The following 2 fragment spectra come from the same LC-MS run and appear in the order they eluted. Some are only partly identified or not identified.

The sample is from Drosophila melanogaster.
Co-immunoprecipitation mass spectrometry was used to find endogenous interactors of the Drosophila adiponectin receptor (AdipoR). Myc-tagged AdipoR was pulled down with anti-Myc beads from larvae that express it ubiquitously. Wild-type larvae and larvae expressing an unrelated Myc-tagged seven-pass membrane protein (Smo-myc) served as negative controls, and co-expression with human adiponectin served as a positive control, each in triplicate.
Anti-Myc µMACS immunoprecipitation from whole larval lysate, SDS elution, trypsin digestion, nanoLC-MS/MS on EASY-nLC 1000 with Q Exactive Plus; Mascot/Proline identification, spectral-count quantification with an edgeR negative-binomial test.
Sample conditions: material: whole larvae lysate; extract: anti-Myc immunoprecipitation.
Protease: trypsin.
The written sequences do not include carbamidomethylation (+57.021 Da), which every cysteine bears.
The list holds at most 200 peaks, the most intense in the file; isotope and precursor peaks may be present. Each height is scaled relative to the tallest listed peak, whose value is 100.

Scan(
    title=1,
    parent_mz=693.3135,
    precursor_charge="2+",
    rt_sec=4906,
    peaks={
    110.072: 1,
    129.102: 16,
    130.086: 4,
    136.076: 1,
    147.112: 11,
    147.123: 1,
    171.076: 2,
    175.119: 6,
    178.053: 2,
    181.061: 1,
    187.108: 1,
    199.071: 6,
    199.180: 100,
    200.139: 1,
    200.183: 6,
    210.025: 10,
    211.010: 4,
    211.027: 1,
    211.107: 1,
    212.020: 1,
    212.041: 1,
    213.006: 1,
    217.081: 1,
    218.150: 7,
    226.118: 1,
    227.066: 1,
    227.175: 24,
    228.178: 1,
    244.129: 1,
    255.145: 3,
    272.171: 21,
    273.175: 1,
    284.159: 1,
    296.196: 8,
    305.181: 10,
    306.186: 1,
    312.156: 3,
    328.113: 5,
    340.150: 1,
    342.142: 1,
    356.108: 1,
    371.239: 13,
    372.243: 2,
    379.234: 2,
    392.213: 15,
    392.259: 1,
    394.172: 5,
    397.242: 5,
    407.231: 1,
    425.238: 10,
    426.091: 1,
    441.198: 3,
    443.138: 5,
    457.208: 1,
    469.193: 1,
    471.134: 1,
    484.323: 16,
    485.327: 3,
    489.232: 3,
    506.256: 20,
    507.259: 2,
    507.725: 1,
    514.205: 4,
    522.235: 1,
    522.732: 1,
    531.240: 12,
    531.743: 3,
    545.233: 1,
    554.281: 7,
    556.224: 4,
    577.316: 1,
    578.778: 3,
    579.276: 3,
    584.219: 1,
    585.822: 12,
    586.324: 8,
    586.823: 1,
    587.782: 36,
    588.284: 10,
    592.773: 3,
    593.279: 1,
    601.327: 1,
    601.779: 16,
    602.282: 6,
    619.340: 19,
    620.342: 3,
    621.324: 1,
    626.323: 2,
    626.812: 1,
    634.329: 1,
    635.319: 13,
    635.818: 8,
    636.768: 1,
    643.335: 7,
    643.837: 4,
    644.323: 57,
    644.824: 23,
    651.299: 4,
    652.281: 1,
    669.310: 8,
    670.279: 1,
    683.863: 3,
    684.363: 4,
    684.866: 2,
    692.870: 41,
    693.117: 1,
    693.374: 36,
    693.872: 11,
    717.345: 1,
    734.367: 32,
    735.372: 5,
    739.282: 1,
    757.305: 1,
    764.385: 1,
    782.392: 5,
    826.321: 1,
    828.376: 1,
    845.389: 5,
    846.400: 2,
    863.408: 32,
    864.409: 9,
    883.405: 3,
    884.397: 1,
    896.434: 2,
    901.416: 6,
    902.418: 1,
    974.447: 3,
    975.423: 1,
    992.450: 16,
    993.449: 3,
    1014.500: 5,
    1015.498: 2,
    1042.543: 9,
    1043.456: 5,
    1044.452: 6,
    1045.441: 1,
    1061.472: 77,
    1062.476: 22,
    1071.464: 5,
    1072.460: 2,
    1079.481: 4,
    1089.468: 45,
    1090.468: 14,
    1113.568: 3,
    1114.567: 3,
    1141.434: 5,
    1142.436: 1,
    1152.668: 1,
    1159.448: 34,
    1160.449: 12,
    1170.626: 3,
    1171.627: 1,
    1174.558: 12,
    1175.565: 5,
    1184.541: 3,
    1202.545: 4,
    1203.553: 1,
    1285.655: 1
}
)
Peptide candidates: no confident match
Neutral mass: 1384.612 Da

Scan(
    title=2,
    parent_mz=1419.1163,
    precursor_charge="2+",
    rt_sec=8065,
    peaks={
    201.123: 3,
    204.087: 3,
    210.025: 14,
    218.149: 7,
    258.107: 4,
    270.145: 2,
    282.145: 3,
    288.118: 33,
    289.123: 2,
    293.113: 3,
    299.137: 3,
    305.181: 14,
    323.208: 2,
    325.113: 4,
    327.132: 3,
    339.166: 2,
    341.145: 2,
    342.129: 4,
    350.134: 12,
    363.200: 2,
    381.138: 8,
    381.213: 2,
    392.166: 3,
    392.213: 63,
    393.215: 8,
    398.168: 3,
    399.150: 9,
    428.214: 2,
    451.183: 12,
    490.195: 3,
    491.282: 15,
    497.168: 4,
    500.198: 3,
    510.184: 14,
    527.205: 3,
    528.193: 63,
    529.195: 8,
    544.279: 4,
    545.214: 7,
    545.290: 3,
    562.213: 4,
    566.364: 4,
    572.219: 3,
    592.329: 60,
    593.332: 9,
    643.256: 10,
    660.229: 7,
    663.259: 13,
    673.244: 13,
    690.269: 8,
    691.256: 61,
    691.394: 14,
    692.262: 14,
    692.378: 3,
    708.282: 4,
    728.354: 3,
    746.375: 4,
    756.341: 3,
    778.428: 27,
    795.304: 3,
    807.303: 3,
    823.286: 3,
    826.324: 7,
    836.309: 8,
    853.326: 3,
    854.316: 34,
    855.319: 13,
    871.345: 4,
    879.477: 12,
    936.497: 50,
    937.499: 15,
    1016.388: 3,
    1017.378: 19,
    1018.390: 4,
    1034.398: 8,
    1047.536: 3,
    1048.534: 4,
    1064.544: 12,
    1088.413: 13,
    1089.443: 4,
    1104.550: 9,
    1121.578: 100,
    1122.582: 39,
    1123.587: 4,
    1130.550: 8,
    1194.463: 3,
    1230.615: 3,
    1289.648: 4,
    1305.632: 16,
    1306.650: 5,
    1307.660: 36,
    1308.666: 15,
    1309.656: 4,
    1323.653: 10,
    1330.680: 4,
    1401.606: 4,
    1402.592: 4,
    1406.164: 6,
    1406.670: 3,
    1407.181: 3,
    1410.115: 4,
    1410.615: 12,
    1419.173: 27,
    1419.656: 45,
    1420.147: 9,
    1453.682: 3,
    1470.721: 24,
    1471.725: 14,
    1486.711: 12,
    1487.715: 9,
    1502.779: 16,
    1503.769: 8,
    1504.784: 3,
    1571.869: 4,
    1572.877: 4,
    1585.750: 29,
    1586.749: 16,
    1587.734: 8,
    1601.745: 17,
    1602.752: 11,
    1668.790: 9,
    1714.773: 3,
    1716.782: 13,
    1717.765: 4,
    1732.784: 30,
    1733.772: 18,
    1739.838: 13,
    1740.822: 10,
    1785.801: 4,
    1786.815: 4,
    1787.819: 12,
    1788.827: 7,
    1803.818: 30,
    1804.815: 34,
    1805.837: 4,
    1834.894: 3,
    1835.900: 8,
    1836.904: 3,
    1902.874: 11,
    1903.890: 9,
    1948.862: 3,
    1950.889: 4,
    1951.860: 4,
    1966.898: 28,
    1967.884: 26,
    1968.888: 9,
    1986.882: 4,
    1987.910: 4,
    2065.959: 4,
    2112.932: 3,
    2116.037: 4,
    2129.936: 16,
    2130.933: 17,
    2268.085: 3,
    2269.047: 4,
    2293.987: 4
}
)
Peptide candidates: unassigned
Neutral mass: 2836.218 Da